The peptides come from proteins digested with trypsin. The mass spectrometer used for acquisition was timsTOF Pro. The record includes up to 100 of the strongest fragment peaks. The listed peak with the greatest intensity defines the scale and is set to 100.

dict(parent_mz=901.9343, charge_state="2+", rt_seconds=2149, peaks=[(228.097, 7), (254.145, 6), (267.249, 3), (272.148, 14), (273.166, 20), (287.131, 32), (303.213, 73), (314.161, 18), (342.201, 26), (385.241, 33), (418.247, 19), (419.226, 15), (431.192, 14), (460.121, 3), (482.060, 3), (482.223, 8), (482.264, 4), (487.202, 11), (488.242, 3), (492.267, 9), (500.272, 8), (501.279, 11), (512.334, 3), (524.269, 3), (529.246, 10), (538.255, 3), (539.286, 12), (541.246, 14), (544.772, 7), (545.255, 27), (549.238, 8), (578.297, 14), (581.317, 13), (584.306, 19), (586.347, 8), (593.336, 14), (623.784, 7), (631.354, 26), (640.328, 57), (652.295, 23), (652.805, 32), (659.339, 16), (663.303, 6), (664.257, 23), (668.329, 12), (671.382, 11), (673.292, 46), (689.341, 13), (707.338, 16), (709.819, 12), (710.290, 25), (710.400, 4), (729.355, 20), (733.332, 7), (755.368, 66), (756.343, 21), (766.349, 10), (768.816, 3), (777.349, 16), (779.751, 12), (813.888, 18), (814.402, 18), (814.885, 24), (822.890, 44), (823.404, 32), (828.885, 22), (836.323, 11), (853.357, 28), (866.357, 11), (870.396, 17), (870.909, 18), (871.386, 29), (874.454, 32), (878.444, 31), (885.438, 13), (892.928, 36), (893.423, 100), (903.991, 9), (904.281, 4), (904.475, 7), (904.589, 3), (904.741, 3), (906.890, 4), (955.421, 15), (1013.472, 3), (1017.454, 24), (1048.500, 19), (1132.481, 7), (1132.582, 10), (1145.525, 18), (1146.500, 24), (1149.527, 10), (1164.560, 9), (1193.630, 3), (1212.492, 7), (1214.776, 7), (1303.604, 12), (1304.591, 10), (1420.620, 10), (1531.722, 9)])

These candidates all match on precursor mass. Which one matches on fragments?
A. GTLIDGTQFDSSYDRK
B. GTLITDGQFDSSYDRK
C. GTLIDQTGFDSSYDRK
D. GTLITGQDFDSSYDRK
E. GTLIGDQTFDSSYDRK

A - GTLIDGTQFDSSYDRK.

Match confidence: 99%
Peak assignments: b3-H2O 254.145 | y2 303.213 | internal LID 342.201 | b4 385.241 | y3 418.247 | b5-H2O 482.264 | b5 500.272 | b6-H2O 539.286 | y10²⁺ 623.784 | b7-H2O 640.328 | y11²⁺ 652.295 | y5 668.329 | y12²⁺ 709.819 | y6 755.368 | y13²⁺ 766.349 | y14-H2O²⁺ 813.888 | y14²⁺ 822.890 | b15²⁺ 828.885 | y7-NH3 853.357 | y7 870.396 | prec-H2O²⁺ 892.928 | prec-NH3²⁺ 893.423 | y8 1017.454 | b10 1048.500 | y9 1145.525 | y11 1303.604 | y13 1531.722